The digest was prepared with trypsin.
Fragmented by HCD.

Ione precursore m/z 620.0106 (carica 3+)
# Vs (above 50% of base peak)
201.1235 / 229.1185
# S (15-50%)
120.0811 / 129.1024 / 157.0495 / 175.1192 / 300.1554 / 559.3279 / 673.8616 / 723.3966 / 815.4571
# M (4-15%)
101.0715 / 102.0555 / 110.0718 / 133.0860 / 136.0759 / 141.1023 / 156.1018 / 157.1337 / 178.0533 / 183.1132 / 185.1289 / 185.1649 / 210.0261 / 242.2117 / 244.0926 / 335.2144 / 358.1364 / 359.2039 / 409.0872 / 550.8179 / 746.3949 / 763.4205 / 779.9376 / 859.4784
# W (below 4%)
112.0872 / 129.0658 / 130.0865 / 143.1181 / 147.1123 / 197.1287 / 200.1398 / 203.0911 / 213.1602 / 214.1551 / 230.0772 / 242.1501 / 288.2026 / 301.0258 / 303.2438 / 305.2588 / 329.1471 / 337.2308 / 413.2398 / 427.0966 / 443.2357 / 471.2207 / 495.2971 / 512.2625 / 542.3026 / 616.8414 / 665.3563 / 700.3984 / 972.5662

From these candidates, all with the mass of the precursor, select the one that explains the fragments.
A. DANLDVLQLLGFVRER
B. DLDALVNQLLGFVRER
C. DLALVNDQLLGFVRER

C fits best. Matched b and y ions: 4 for A, 6 for B and 12 for C.

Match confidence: confident, 99%
Peak assignments: 175.1192 is y1; 559.3279 is y4; 763.4205 is y6; 495.2971 is y8^2; 616.8414 is y10^2; 673.8616 is y11^2; 723.3966 is y12^2; 779.9376 is y13^2; 815.4571 is y14^2; 229.1185 is b2; 300.1554 is b3; 413.2398 is b4; 443.2357 is y3-NH3; 542.3026 is y4-NH3; 746.3949 is y6-NH3; 859.4784 is y7-NH3; 972.5662 is y8-NH3; 550.8179 is y9-NH3^2; 201.1235 is a2; 157.1337 is int. LA-CO; 185.1289 is int. LA; 185.1649 is int. LV-CO; 213.1602 is int. LV; 214.1551 is int. QL-CO; 230.0772 is int. ND; 242.1501 is int. QL; 244.0926 is int. DQ; 329.1471 is int. VND; 358.1364 is int. NDQ; 471.2207 is int. NDQL; 101.0715 is immonium Q; 102.0555 is immonium E; 112.0872 is immonium R-NH3; 120.0811 is immonium F